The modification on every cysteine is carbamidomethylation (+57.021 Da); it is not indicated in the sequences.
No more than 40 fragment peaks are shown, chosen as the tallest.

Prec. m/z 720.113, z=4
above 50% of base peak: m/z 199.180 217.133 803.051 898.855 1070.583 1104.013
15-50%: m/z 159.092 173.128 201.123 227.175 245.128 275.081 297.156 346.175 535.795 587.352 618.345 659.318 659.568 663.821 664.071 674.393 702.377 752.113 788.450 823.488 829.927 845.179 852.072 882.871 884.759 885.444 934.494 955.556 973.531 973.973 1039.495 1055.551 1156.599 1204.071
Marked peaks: 199.180 (a2+) | 227.175 (b2+) | 346.175 (int. PFT) | 803.051 (y19+++) | 829.927 (y13++) | 852.072 (y20+++) | 885.444 (y14-NH3++) | 934.494 (y7+) | 973.973 (y15++) | 1039.495 (y16++) | 1104.013 (y17++) | 1204.071 (y19++)
Peptide call: LLPFTVEMCQSKYAQFCVQRMLK
Probability correct: 90%
Modifications: only the fixed ones; Chemical formula: C128H205N33O34S4; Matched intensity: 32%; Cleavages seen: 8 of 22; Protein match: Protein penguin (peng, O61345); Location: 204-226; Protein's organism: Drosophila melanogaster; Neutral mass: 2876.423 Da

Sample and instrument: The origin of the sample is Drosophila melanogaster. Recorded for this sample: material: ovary; genotype: transgenic Zucchini-TurboID; treatment: bait: Zucchini-TurboID; extract: streptavidin-enriched biotinylated peptides. Cleavage enzyme: trypsin. The mass spectrometer used was Orbitrap Eclipse, with HCD as the fragmentation method.